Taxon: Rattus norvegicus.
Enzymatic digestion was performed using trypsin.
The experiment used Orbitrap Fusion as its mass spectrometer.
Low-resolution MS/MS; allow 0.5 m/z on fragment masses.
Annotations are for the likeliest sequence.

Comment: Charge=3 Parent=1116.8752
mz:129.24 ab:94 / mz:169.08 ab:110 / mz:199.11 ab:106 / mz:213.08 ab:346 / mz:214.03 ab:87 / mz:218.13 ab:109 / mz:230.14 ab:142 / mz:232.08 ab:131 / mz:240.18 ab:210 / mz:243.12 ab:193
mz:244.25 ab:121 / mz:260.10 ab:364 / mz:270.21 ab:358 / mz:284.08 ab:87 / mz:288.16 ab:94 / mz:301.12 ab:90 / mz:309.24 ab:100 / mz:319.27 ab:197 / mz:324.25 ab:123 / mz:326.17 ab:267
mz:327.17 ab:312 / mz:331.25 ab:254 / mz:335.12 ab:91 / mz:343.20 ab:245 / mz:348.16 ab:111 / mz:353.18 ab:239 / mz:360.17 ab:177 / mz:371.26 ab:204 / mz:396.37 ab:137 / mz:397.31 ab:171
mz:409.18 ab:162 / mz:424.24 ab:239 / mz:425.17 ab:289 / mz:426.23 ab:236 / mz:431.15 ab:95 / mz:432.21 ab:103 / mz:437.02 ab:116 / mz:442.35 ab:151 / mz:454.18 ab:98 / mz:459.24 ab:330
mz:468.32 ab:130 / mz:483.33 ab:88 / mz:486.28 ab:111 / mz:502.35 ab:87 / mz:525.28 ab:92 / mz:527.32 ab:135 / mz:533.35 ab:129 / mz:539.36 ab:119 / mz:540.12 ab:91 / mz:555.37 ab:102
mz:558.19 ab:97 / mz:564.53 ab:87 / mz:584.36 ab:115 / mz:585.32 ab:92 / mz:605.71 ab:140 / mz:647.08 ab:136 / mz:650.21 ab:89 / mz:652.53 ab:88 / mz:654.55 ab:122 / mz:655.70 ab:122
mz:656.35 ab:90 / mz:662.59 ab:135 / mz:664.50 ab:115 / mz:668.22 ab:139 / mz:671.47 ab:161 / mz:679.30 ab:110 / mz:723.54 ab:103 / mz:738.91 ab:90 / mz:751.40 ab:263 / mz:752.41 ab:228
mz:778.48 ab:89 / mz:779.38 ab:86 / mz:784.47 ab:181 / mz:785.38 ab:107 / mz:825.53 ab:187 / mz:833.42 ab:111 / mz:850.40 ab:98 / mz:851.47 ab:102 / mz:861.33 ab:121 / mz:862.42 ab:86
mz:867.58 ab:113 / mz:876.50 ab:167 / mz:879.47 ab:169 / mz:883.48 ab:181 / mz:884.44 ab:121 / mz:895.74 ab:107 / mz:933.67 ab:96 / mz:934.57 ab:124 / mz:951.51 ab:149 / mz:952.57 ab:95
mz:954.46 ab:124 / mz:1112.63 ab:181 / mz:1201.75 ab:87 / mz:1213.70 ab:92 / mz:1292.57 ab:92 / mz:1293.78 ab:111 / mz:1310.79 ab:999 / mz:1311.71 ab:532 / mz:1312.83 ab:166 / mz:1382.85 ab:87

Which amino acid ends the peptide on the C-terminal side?
K = lysine.

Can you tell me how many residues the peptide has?
Residues: 32.

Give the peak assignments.
218.13 [y2] | 319.27 [y3] | 533.35 [y5] | 662.59 [y6] | 825.53 [y7] | 954.46 [y8] | 1112.63 [y10] | 1213.70 [y11] | 1310.79 [y12] | 876.50 [y17++] | 260.10 [b2] | 331.25 [b3] | 459.24 [b4] | 784.47 [b7] | 883.48 [b8] | 785.38 [b7 isotope] | 884.44 [b8 isotope] | 1311.71 [y12 isotope]

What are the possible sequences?
VC[Carbamidomethyl]AQPDLVNETVTGLPDGTAPTGTEYETLTAK, 0.99

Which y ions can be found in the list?
y2, y3, y5, y6, y7, y8, y10, y11, y12 and y17.